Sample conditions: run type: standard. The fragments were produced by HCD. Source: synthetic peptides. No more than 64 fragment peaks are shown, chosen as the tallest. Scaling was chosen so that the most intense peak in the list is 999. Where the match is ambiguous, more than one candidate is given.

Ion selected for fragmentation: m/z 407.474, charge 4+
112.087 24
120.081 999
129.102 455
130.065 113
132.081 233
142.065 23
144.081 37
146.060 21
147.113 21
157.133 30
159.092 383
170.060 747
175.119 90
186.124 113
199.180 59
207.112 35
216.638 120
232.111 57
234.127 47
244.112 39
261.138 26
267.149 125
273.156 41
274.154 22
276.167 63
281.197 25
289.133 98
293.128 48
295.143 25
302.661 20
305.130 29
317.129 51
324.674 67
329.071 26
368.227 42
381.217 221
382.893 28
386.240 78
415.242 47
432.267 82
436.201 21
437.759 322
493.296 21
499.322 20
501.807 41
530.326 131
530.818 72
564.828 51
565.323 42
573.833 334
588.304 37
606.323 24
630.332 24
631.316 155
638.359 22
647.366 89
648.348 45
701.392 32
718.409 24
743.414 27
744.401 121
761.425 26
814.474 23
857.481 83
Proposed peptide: WFFSGKLLTDRTR [99%]
Elemental formula: C76H115N21O19
Bond coverage: 10 of 12
Precursor neutral mass: 1625.867 Da
Residues whose order the peaks leave open: W1-F2, S4-G5
Assigned peaks:
y1 175.119
y2 276.167
y3 432.267
y3++ 216.638
y4++ 274.154
y5 648.348
y5++ 324.674
y6 761.425
y6++ 381.217
y7++ 437.759
y8++ 501.807
y10++ 573.833
y10+++ 382.893
y11++ 647.366
y3-NH3 415.242
y5-H2O 630.332
y5-NH3 631.316
y6-H2O 743.414
y6-NH3 744.401
y7-NH3 857.481
y8-NH3++ 493.296
y10-H2O++ 564.828
y10-NH3++ 565.323
y11-H2O++ 638.359
int(GK) 186.124
int(FF-CO) 267.149
int(SGK) 273.156
int(FF) 295.143
int(SGKL) 386.240
Imm-R-NH3 112.087
Imm-F 120.081
Imm-W 159.092